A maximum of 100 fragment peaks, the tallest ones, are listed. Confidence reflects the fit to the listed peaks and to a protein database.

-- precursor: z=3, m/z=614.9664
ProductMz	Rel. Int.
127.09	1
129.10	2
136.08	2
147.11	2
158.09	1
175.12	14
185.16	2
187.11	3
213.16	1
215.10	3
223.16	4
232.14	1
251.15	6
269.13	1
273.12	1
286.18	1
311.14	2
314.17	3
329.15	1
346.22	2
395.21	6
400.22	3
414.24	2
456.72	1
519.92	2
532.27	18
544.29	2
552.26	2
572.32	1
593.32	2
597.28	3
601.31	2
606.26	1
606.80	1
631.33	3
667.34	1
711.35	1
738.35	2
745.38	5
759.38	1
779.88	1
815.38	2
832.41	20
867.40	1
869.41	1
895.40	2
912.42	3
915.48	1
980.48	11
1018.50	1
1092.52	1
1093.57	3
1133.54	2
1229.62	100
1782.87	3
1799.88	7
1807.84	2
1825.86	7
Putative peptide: (carb)-KNHSTVDSVSNVHYGR
Posterior probability: 65%
Other contenders: K(carb)NHSTVDSVSNVHYGR (prob. 20%); none of these (prob. 15%)
Identified fragments (first sequence):
| m/z | ion |
|---|---|
| 832.41 | y7 |
| 532.27 | y4 |
| 175.12 | y1 |
| 395.21 | y3 |
| 745.38 | y6 |
| 631.33 | y5 |
| 912.42 | b8 |
| 400.22 | internal-VSNV |
| 136.08 | immonium Y |
| 519.92 | y14^3+ |
| 1133.54 | y10 |
| 895.40 | b8-17 |
| 815.38 | y7-17 |
| 232.14 | y2 |
| 158.09 | y1-17 |
| 1018.50 | y9 |
| 269.13 | b2-17 |
| 456.72 | b8^2+ |

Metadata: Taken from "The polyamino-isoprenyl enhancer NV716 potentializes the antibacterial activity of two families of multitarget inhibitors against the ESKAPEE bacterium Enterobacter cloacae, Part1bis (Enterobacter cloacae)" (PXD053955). Sample origin: Enterobacter cloacae. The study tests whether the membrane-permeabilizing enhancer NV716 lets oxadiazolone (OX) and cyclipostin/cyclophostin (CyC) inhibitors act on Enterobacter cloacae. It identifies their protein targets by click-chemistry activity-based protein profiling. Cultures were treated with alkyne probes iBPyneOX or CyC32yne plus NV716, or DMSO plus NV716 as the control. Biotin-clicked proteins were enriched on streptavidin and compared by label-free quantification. Enzymatic digestion was performed using trypsin. The mass spectrometer used for acquisition was Q Exactive Plus. Processing: isotope clusters collapsed and converted to charge 1; other peaks left as measured.